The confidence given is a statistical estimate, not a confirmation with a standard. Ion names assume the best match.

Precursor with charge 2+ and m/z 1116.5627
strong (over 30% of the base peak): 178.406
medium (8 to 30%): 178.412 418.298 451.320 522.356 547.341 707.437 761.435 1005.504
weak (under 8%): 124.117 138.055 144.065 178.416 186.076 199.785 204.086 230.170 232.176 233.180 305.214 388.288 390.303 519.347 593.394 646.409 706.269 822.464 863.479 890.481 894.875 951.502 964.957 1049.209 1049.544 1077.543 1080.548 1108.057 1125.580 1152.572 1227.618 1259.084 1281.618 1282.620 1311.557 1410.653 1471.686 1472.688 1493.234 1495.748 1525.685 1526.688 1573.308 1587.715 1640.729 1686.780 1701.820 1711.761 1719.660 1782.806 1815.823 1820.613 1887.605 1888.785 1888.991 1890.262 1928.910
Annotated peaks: y(1) (451.320) | y(2) (522.356) | y(3) (593.394) | y(4) (707.437) | y(5) (822.464) | y(6) (951.502) | y(7) (1080.548) | y(8) (1227.618) | y(10) (1471.686) | b(1) (418.298) | b(2) (547.341) | b(3) (646.409) | b(4) (761.435) | b(5) (890.481) | b(6) (1005.504) | b(7) (1152.572) | b(8) (1281.618) | b(9) (1410.653) | b(10) (1525.685) | a(1) (390.303) | a(2) (519.347) | parent-NH3 2+ (1108.057) | intact tag (305.214) | b(8) isotope (1282.620) | b(10) isotope (1526.688)
Call: (tmtpro)-LEVDEDFEEDNAAK(tmtpro) (99%)
Elemental formula: C84[13C]14H152N18[15N]4O36
Monoisotopic mass: 2231.1091 Da
Backbone bonds with an ion: 13 of 13
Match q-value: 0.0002
Species: Homo sapiens
Precursor neutral mass: 2231.111 Da
Order taken from the database: none

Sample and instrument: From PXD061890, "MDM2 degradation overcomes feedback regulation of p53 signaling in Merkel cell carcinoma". Biological source: Homo sapiens. Enzyme: trypsin. Instrument used: Orbitrap Fusion Lumos. Fragmentation used: HCD.